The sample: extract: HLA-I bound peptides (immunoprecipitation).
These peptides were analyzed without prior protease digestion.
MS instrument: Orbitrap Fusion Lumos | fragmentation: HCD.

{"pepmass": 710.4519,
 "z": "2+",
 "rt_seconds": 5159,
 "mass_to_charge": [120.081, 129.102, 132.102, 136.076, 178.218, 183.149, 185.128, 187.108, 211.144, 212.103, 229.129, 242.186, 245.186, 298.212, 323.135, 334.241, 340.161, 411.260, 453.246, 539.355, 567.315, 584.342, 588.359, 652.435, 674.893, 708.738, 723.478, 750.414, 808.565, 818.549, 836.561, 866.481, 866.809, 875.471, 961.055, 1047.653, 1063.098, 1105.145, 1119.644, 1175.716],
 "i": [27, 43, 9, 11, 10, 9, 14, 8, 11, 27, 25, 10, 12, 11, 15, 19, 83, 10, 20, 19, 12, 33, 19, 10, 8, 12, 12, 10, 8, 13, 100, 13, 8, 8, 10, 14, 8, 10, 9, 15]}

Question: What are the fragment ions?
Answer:
836.561	b8
340.161	internal PNQ
584.342	y5
453.246	internal IPNQ
588.359	b11 2+
1175.716	b11
185.128	b2
1047.653	b10
818.549	b8-H2O
567.315	y5-NH3
245.186	y2
723.478	b7
298.212	b3
411.260	internal PLSI
132.102	y1
808.565	a8

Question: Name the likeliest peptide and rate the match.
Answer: ALLKPLSIPNQLL 0.99

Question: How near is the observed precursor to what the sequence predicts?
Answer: +2.2 ppm, based on a calculated m/z of 710.4503.

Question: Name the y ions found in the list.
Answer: y1, y2 and y5.